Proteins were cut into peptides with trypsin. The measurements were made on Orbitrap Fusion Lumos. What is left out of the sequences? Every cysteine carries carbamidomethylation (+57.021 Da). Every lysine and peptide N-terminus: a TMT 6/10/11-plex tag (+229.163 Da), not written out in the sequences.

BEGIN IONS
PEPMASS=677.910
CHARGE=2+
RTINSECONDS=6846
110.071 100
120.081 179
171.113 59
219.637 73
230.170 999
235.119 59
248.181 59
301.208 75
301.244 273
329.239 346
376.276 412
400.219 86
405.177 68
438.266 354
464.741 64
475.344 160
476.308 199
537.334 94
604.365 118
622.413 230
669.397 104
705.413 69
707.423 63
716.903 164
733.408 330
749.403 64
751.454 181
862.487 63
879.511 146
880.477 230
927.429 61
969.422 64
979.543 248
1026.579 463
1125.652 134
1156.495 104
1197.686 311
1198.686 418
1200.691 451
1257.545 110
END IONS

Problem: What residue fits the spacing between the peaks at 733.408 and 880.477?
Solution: The gap amounts to 147.069; the matching residue is phenylalanine (F) at residue mass 147.068.

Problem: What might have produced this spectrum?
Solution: VFQEFVK 0.99

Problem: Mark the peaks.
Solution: 230.170 tag ion, 1026.579 y6, 376.276 y1, 329.239 b1, 733.408 b4, 301.244 a1, 979.543 b6, 622.413 y3, 880.477 b5, 476.308 b2, 751.454 y4, 120.081 immonium F, 475.344 y2, 879.511 y5, 604.365 b3, 669.397 precursor-NH3 2+, 705.413 a4, 405.177 internal FQE, 862.487 y5-NH3